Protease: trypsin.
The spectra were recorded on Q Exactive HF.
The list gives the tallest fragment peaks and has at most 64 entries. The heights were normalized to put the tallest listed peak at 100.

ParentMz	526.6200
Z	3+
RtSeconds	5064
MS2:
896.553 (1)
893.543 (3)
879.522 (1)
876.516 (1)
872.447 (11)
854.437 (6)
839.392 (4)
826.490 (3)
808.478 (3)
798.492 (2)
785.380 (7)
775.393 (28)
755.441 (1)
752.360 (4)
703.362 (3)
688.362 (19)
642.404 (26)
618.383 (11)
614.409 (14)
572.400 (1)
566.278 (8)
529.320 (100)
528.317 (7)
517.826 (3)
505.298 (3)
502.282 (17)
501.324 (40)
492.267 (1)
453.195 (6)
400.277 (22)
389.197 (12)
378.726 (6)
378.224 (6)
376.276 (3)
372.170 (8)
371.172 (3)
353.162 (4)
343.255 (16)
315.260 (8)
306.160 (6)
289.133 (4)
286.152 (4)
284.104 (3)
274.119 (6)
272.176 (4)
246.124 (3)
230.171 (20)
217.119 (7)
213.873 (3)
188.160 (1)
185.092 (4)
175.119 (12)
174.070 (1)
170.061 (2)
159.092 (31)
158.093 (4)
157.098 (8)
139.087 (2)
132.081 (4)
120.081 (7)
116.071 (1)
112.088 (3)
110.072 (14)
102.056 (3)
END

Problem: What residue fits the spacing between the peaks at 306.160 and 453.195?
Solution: Between the peaks lies a gap of 147.035, matching methionine (M) with oxidation, for which the residue mass is 147.035.

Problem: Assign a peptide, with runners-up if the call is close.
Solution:
  [TMT6plex]-LGELPSWIM[Oxidation]MR - high

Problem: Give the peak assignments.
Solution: 175.12 is y1; 306.16 is y2; 453.20 is y3; 566.28 is y4; 752.36 is y5; 839.39 is y6; 343.26 is b1; 400.28 is b2; 529.32 is b3; 642.40 is b4; 826.49 is b6; 158.09 is y1-NH3; 289.13 is y2-NH3; 389.20 is y3-CH4SO; 502.28 is y4-CH4SO; 688.36 is y5-CH4SO; 775.39 is y6-CH4SO; 872.45 is y7-CH4SO; 808.48 is b6-H2O; 315.26 is a1; 501.32 is a3; 614.41 is a4; 798.49 is a6; 157.10 is int PS-CO; 185.09 is int PS; 246.12 is int SW-CO; 274.12 is int SW; 353.16 is int PSW-H2O; 371.17 is int PSW; 102.06 is immonium E; 112.09 is immonium R-NH3; 159.09 is immonium W; 230.17 is intact tag

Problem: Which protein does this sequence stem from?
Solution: ATP synthase F(0) complex subunit f, mitochondrial (Atp5mf, P56135), residues 17 to 27.